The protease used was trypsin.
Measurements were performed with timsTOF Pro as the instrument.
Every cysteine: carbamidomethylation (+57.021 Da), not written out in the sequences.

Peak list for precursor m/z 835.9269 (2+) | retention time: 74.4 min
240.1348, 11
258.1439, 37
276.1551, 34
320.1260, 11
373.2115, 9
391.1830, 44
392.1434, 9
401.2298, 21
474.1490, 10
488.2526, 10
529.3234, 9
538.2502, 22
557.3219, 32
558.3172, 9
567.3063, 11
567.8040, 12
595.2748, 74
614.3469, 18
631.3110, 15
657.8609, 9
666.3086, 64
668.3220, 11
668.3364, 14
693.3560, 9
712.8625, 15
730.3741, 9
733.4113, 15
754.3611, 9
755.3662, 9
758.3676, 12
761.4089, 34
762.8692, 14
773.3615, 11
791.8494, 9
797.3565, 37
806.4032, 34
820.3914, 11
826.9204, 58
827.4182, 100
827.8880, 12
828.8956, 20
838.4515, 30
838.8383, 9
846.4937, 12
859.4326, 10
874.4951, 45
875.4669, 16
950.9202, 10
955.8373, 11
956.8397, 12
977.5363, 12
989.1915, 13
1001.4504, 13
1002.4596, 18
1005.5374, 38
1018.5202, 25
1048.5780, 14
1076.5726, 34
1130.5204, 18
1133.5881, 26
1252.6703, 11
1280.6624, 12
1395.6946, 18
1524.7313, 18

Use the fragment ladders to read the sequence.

From precursor m/z 835.9269 and charge 2+, the neutral mass comes to 1669.839 Da.

y ions, from the C-terminus, starting at water plus a proton (19.018):
y2 276.1551: +257.1373 = a gap that could be E + K, or R + T
y3 391.1830: +115.0279 = D
y4 538.2502: +147.0672 = F
y5 595.2748: +57.0246 = G
y6 666.3086: +71.0338 = A
y7 797.3565: +131.0479 = M
Spacing between the final y ion and MH+: 873.49 = a gap of unknown composition

Starting from a proton (1.007), the b series reads from the N-terminus:
b 401.2298: +400.2225 = a gap of unknown composition
b 557.3219: +156.0921 = a gap that could be R, or G + V
b 614.3469: +57.0250 = G
b 761.4089: +147.0620 = F
b 874.4951: +113.0862 = L/I
b 1005.5374: +131.0423 = M
b 1076.5726: +71.0352 = A
b 1133.5881: +57.0155 = G
b 1280.6624: +147.0743 = F
b 1395.6946: +115.0322 = D
b 1524.7313: +129.0367 = E
Whole peptide (MH+, less water) minus the last b ion: 128.10 = K

Combined: [gap 400.2225][gap 156.0921]GFLMAGFDEK. These steps give only the mass of each gap. L is written for L/I.

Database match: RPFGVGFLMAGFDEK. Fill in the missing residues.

The gap of 400.2225 is RPF, calculated 400.222.
The gap of 156.0921 is GV, calculated 156.090.
Total: 1669.829 Da calculated, 1669.839 Da from the precursor.

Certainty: 99%
Peak labels: 276.1551 is y2, 391.1830 is y3, 538.2502 is y4, 595.2748 is y5, 666.3086 is y6, 797.3565 is y7, 401.2298 is b3, 557.3219 is b5, 614.3469 is b6, 761.4089 is b7, 874.4951 is b8, 1005.5374 is b9, 1076.5726 is b10, 1133.5881 is b11, 567.3063 is b11²⁺, 1280.6624 is b12, 1395.6946 is b13, 1524.7313 is b14, 762.8692 is b14²⁺, 258.1439 is y2-H2O, 754.3611 is b14-NH3²⁺, 529.3234 is a5, 733.4113 is a7, 846.4937 is a8, 977.5363 is a9, 1048.5780 is a10, 1252.6703 is a12, 826.9204 is parent-H2O²⁺, 827.4182 is parent-NH3²⁺, 320.1260 is internal GFD, 392.1434 is internal FDE, 567.8040 is b11²⁺+i